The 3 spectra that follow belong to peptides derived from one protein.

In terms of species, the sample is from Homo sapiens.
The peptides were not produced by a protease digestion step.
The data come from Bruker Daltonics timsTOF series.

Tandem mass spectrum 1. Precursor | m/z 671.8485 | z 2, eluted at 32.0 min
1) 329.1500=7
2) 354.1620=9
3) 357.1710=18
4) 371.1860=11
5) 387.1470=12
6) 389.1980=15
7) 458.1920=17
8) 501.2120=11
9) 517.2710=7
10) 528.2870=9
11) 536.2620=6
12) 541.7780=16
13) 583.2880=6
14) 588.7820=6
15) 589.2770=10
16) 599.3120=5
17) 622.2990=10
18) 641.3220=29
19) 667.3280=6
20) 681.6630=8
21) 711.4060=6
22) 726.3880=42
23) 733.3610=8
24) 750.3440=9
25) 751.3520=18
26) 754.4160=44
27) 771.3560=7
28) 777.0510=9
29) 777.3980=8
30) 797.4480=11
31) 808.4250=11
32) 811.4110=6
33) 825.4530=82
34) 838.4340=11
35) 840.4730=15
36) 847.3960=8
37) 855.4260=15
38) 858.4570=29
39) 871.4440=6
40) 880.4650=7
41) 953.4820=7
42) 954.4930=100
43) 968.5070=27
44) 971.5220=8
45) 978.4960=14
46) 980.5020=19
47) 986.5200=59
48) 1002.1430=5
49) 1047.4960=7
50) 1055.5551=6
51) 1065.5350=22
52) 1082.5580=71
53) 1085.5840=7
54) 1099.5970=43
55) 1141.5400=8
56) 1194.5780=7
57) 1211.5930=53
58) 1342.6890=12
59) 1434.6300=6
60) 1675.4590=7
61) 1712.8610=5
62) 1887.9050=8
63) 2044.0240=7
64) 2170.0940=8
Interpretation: NEIQRIAEQEL, very strong
Fragment ions:
357.17	b3
371.19	y3-H2O
387.15	internal EQE
389.20	y3
501.21	y4-NH3
541.78	b9++
589.28	y5
641.32	b5
754.42	b6
797.45	a7
808.43	b7-NH3
825.45	b7
858.46	y7
954.49	b8
968.51	y8-H2O
986.52	y8
1065.54	b9-NH3
1082.56	b9
1099.60	y9
1194.58	b10-NH3
1211.59	b10
1342.69	p

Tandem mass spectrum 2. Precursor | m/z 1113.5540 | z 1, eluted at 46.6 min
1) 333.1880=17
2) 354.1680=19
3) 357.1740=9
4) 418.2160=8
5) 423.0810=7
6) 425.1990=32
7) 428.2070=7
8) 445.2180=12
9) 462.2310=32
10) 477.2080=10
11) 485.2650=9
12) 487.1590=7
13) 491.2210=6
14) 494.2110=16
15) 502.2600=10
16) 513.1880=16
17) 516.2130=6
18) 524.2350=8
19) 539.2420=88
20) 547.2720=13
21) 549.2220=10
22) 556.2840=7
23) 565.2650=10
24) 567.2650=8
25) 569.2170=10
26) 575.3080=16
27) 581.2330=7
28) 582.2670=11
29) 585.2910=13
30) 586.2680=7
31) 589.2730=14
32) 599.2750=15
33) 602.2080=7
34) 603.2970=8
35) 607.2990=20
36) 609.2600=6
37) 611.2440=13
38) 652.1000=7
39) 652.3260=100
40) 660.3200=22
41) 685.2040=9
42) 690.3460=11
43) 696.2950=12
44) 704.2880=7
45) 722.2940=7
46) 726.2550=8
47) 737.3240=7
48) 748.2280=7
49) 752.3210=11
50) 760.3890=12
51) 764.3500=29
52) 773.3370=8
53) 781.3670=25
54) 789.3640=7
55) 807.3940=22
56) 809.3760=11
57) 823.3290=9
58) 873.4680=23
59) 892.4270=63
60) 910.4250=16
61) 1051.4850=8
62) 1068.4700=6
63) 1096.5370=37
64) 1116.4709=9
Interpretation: [Gln->pyro-Glu]-QELANLEKW, very strong
Fragment ions:
333.19	y2
354.17	b3
357.17	internal NLE
425.20	b4
428.21	internal ELAN
462.23	y3
485.27	internal NLEK
539.24	b5
575.31	y4
652.33	b6
760.39	y6
764.35	b7-NH3
781.37	b7
873.47	y7
892.43	b8-NH3
1096.54	p-NH3

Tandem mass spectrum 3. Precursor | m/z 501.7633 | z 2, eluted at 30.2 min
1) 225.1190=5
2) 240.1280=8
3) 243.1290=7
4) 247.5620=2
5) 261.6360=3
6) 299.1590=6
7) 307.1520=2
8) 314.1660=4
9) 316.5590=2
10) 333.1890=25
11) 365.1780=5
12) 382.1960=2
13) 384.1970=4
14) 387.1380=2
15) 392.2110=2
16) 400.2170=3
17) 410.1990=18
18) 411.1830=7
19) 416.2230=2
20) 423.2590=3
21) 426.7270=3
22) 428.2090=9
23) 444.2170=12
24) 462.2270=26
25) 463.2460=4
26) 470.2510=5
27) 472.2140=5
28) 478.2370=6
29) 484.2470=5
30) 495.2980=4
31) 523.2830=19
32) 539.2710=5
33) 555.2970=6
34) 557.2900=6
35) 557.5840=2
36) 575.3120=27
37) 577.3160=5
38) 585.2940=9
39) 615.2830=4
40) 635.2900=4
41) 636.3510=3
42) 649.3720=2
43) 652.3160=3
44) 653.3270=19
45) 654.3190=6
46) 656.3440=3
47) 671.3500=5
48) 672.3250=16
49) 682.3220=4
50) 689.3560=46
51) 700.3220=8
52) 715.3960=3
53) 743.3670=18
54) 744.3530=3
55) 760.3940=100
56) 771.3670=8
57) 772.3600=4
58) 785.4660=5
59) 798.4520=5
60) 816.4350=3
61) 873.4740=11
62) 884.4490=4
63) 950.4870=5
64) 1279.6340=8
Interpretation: ELANLEKW, very strong
Fragment ions:
225.12	b2-H2O
243.13	b2
314.17	b3
333.19	y2
400.22	a4
410.20	b4-H2O
411.18	b4-NH3
428.21	b4
444.22	y3-H2O
462.23	y3
523.28	b5-H2O
557.29	y4-H2O
575.31	y4
652.32	b6-H2O
671.35	y5-H2O
672.33	y5-NH3
689.36	y5
743.37	y6-NH3
760.39	y6
873.47	y7

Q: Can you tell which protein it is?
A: Epithelial-stromal interaction protein 1 (EPSTI1, Q96J88).

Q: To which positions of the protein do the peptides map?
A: NEIQRIAEQEL (78-88), QELANLEKW (86-94), ELANLEKW (87-94).

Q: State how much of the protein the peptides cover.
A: 17 of 318 residues (5%).